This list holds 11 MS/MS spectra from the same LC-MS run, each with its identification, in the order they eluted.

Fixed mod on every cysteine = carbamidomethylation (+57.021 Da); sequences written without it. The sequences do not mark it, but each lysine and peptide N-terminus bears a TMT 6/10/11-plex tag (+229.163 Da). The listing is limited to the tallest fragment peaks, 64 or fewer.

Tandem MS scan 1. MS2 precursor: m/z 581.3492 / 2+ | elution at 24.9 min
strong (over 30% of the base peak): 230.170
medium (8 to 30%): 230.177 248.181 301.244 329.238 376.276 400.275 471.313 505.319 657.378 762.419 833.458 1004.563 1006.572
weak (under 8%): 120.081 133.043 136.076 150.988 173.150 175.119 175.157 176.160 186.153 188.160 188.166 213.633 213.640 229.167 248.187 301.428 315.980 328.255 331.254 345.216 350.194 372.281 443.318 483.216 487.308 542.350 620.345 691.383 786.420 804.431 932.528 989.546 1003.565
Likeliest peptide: VAAADEK
Match probability: 0.99
Monoisotopic mass: 1160.6807 Da
Precursor error: +2.7 ppm
Fragment ions:
m/z 230.170: whole tag
m/z 301.244: a1
m/z 329.238: b1
m/z 372.281: a2
m/z 376.276: y1
m/z 400.275: b2
m/z 443.318: a3
m/z 471.313: b3
m/z 487.308: y2-H2O
m/z 505.319: y2
m/z 542.350: b4
m/z 620.345: y3
m/z 657.378: b5
m/z 691.383: y4
m/z 762.419: y5
m/z 786.420: b6
m/z 833.458: y6

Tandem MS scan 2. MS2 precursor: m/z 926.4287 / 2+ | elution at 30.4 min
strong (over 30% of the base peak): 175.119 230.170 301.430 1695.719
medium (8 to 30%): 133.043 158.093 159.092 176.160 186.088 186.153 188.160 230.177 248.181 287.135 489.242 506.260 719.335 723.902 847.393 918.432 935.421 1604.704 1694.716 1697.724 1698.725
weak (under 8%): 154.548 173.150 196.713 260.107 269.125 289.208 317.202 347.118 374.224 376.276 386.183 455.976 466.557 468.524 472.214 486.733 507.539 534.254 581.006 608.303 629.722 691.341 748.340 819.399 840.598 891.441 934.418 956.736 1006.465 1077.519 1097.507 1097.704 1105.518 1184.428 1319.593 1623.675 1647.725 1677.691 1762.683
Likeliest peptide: SGCGQQAWCVGQER
Match probability: 0.99
Monoisotopic mass: 1850.8355 Da
Precursor error: +4.0 ppm
Fragment ions:
m/z 133.043: imm C(cam)
m/z 158.093: y1-NH3
m/z 159.092: imm W
m/z 175.119: y1
m/z 230.170: whole tag
m/z 287.135: y2-NH3
m/z 289.208: a1
m/z 317.202: b1
m/z 374.224: b2
m/z 386.183: internal QAW
m/z 472.214: y4-NH3
m/z 489.242: y4
m/z 506.260: a3
m/z 534.254: b3
m/z 691.341: a5
m/z 719.335: b5
m/z 748.340: y6
m/z 819.399: a6
m/z 847.393: b6
m/z 918.432: b7
m/z 934.418: y7

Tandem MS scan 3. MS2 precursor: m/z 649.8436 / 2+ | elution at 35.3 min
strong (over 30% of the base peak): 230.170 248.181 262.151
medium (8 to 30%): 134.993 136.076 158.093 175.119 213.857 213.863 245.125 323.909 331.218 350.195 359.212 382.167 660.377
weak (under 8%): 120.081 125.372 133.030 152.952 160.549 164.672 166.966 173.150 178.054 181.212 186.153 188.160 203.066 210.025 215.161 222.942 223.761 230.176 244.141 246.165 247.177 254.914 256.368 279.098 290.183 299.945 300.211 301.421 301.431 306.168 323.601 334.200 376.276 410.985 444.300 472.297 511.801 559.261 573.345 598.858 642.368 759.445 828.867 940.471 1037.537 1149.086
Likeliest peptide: ELTSVYDSR
Match probability: 0.99
Monoisotopic mass: 1297.6717 Da
Precursor error: +0.7 ppm
Fragment ions:
m/z 136.076: imm Y
m/z 158.093: y1-NH3
m/z 175.119: y1
m/z 230.170: whole tag
m/z 244.141: y2-H2O
m/z 245.125: y2-NH3
m/z 262.151: y2
m/z 331.218: a1
m/z 359.212: b1
m/z 444.300: a2
m/z 472.297: b2
m/z 573.345: b3
m/z 642.368: b4-H2O
m/z 660.377: b4
m/z 759.445: b5
m/z 940.471: y8
m/z 1037.537: b7

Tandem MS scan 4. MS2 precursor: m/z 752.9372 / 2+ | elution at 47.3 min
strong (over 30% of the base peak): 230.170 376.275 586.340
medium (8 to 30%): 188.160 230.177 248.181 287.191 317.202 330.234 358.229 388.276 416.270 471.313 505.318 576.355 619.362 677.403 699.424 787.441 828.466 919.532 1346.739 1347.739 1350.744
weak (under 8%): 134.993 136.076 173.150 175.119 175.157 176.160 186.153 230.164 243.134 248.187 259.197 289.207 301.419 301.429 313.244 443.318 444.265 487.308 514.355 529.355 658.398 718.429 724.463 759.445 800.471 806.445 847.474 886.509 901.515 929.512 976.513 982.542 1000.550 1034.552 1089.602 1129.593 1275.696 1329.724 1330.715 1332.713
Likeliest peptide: GALDLETAEK
Match probability: 0.99
Monoisotopic mass: 1503.8550 Da
Precursor error: +3.2 ppm
Fragment ions:
m/z 230.170: whole tag
m/z 243.134: internal LE
m/z 259.197: a1
m/z 287.191: b1
m/z 330.234: a2
m/z 358.229: b2
m/z 376.275: y1
m/z 443.318: a3
m/z 471.313: b3
m/z 487.308: y2-H2O
m/z 505.318: y2
m/z 576.355: y3
m/z 586.340: b4
m/z 677.403: y4
m/z 699.424: b5
m/z 800.471: a6
m/z 806.445: y5
m/z 828.466: b6
m/z 901.515: y6-H2O
m/z 919.532: y6
m/z 929.512: b7
m/z 982.542: b8-H2O
m/z 1000.550: b8
m/z 1034.552: y7
m/z 1129.593: b9

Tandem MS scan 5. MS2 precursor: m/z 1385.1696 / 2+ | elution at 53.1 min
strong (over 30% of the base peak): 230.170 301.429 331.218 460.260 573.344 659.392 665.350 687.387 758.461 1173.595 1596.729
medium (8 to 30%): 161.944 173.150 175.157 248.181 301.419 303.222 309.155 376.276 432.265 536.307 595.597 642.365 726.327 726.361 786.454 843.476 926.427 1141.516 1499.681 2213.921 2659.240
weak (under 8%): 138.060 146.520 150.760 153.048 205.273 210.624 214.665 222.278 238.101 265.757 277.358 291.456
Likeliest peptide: TELNVGSQDPPNFNTCTECK
Match probability: 0.99
Monoisotopic mass: 2768.3151 Da
Precursor error: +3.4 ppm
Fragment ions:
m/z 230.170: whole tag
m/z 303.222: a1
m/z 309.155: internal PPN
m/z 331.218: b1
m/z 376.276: y1
m/z 432.265: a2
m/z 460.260: b2
m/z 536.307: y2
m/z 573.344: b3
m/z 659.392: a4
m/z 665.350: y3
m/z 687.387: b4
m/z 758.461: a5
m/z 786.454: b5
m/z 843.476: b6
m/z 926.427: y5
m/z 1141.516: y7
m/z 1173.595: b9
m/z 1499.681: y10
m/z 1596.729: y11

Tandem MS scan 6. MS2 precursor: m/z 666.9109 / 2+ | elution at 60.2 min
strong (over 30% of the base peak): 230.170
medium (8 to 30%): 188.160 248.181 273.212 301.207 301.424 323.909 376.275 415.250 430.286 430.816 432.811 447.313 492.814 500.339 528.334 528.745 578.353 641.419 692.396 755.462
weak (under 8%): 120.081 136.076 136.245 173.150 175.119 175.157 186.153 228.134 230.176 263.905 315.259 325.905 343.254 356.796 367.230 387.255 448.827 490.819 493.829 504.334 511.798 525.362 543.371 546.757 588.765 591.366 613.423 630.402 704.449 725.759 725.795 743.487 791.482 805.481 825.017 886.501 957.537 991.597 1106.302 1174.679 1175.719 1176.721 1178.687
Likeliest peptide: ANLLNMAK
Match probability: 0.99
Monoisotopic mass: 1331.8001 Da
Precursor error: +5.4 ppm
Fragment ions:
m/z 230.170: whole tag
m/z 273.212: a1
m/z 301.207: b1
m/z 376.275: y1
m/z 387.255: a2
m/z 415.250: b2
m/z 430.286: y2-NH3
m/z 447.313: y2
m/z 500.339: a3
m/z 528.334: b3
m/z 578.353: y3
m/z 613.423: a4
m/z 641.419: b4
m/z 692.396: y4
m/z 755.462: b5
m/z 805.481: y5
m/z 886.501: b6
m/z 957.537: b7

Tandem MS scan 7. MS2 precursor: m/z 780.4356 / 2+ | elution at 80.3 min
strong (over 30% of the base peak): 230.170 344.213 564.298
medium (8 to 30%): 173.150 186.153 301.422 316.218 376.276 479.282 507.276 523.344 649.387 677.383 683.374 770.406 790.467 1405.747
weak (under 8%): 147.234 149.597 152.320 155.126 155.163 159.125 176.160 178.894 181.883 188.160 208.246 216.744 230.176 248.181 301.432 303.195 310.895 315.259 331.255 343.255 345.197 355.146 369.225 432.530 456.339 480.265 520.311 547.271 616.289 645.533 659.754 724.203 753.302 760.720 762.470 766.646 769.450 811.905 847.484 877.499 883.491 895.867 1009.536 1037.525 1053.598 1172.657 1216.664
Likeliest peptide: NYGLLSCFK
Match probability: 0.99
Monoisotopic mass: 1558.8583 Da
Precursor error: -1.1 ppm
Fragment ions:
m/z 230.170: whole tag
m/z 316.218: a1
m/z 344.213: b1
m/z 376.276: y1
m/z 479.282: a2
m/z 507.276: b2
m/z 523.344: y2
m/z 547.271: b3-NH3
m/z 564.298: b3
m/z 649.387: a4
m/z 677.383: b4
m/z 683.374: y3
m/z 762.470: a5
m/z 770.406: y4
m/z 790.467: b5
m/z 877.499: b6
m/z 883.491: y5
m/z 1009.536: a7
m/z 1037.525: b7
m/z 1053.598: y7
m/z 1216.664: y8

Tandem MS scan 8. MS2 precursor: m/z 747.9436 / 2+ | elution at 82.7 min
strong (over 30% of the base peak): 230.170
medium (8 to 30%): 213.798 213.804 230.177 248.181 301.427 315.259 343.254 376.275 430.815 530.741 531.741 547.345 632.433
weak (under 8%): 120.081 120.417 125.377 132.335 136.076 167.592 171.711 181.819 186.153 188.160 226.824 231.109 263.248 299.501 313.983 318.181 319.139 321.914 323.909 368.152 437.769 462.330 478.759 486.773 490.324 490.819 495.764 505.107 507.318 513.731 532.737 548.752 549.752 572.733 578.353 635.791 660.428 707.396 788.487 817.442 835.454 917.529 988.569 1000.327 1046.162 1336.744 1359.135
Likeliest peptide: LFGLQEAMK
Match probability: 0.99
Monoisotopic mass: 1493.8682 Da
Precursor error: +3.0 ppm
Fragment ions:
m/z 120.081: imm F
m/z 230.170: whole tag
m/z 315.259: a1
m/z 318.181: internal FGL
m/z 343.254: b1
m/z 376.275: y1
m/z 462.330: a2
m/z 490.324: b2
m/z 507.318: y2
m/z 547.345: b3
m/z 578.353: y3
m/z 632.433: a4
m/z 660.428: b4
m/z 707.396: y4
m/z 788.487: b5
m/z 817.442: y5-H2O
m/z 835.454: y5
m/z 917.529: b6
m/z 988.569: b7

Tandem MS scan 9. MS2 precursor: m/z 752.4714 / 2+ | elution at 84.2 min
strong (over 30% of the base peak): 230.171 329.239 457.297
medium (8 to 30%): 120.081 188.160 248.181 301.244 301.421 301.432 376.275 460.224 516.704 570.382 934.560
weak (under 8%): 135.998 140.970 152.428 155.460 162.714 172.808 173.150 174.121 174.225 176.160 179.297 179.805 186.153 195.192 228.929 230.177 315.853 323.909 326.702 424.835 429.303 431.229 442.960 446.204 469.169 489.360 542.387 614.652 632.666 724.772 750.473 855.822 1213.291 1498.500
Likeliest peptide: VQLPSNFLK
Match probability: 0.98
Monoisotopic mass: 1502.9226 Da
Precursor error: +3.7 ppm
Fragment ions:
m/z 120.081: imm F
m/z 230.171: whole tag
m/z 301.244: a1
m/z 329.239: b1
m/z 376.275: y1
m/z 429.303: a2
m/z 446.204: internal PSNF
m/z 457.297: b2
m/z 489.360: y2
m/z 542.387: a3
m/z 570.382: b3
m/z 750.473: y4
m/z 934.560: y6

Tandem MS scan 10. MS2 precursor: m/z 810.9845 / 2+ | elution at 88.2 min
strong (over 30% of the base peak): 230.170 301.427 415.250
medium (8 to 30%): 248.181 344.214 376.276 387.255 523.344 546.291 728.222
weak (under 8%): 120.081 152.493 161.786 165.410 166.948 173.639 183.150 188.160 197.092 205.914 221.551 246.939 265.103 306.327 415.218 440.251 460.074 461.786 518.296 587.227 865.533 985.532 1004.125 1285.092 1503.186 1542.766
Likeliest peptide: NAMPLSAAIFK
Match probability: 0.99
Monoisotopic mass: 1619.9475 Da
Precursor error: +4.3 ppm
Fragment ions:
m/z 120.081: imm F
m/z 230.170: whole tag
m/z 344.214: b1
m/z 376.276: y1
m/z 387.255: a2
m/z 415.250: b2
m/z 440.251: internal PLSAA
m/z 518.296: a3
m/z 523.344: y2
m/z 546.291: b3
m/z 865.533: y6
m/z 985.532: b8

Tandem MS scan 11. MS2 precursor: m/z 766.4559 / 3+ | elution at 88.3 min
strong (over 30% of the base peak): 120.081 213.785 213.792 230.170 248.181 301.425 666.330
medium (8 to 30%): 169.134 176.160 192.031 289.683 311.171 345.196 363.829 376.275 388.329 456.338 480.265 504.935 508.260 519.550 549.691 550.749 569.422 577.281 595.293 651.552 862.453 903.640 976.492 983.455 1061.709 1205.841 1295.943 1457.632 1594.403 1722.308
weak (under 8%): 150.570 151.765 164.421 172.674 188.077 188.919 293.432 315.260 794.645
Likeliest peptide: DYSAPVNFISAGLKK
Match probability: 0.99
Monoisotopic mass: 2296.3400 Da
Precursor error: +2.6 ppm
Fragment ions:
m/z 120.081: imm F
m/z 230.170: whole tag
m/z 311.171: internal PVN
m/z 345.196: b1
m/z 376.275: y1
m/z 480.265: a2
m/z 508.260: b2
m/z 577.281: b3-H2O
m/z 595.293: b3
m/z 666.330: b4
m/z 862.453: b6
m/z 903.640: y4
m/z 976.492: b7
m/z 1061.709: y6

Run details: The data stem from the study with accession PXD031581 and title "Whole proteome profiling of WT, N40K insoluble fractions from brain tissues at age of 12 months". The sample was prepared from Mus musculus. Conditions of this sample: run type: fraction series; material: hippocampus; time: 12 months of age; extract: RIPA-insoluble fraction (8 M urea, 2% SDS); tmt mix: wild type and N40K transgenic; fraction: 34. Digestion enzyme: trypsin. Acquired on Q Exactive HF with HCD.